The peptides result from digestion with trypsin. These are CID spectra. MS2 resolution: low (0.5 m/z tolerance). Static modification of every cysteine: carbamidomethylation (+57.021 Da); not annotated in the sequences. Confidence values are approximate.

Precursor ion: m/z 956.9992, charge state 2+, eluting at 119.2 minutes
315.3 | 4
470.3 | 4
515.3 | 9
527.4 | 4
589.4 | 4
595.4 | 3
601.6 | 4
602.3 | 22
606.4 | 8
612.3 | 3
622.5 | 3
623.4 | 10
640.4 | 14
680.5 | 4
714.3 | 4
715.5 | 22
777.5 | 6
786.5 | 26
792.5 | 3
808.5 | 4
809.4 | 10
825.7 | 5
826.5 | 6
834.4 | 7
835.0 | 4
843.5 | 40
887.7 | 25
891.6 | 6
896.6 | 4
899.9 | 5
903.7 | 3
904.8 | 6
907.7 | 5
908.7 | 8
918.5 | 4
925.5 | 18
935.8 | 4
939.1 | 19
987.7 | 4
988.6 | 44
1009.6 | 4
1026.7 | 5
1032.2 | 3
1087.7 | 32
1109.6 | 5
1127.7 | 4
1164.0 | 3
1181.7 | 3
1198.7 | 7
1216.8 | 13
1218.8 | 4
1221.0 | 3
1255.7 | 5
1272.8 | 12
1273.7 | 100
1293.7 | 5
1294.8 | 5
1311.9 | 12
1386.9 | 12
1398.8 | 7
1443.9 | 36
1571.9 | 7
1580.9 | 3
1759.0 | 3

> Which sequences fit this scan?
{"NINQGIGEVTTALSSICK[Label:13C(6)15N(2)]": 0.99}

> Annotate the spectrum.
315.3 (y2+), 515.3 (y4+), 602.3 (y5+), 715.5 (y6+), 786.5 (y7+), 887.7 (y8+), 988.6 (y9+), 1087.7 (y10+), 1216.8 (y11+), 1273.7 (y12+), 1386.9 (y13+), 1443.9 (y14+), 1571.9 (y15+), 843.5 (y16++), 470.3 (b4+), 527.4 (b5+), 640.4 (b6+), 826.5 (b8+), 925.5 (b9+), 1026.7 (b10+), 1127.7 (b11+), 1311.9 (b13+), 1398.8 (b14+), 1759.0 (b17+), 1255.7 (y12-H2O+), 777.5 (y15-H2O++), 622.5 (b6-H2O+), 623.4 (b6-NH3+), 680.5 (b7-NH3+), 808.5 (b8-H2O+), 809.4 (b8-NH3+), 908.7 (b9-NH3+), 1009.6 (b10-NH3+), 1109.6 (b11-H2O+), 1181.7 (b12-NH3+), 1293.7 (b13-H2O+), 1294.8 (b13-NH3+), 1580.9 (b16-H2O+)

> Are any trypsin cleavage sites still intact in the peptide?
It has none.

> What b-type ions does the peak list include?
b4, b5, b6, b8, b9, b10, b11, b13, b14 and b17.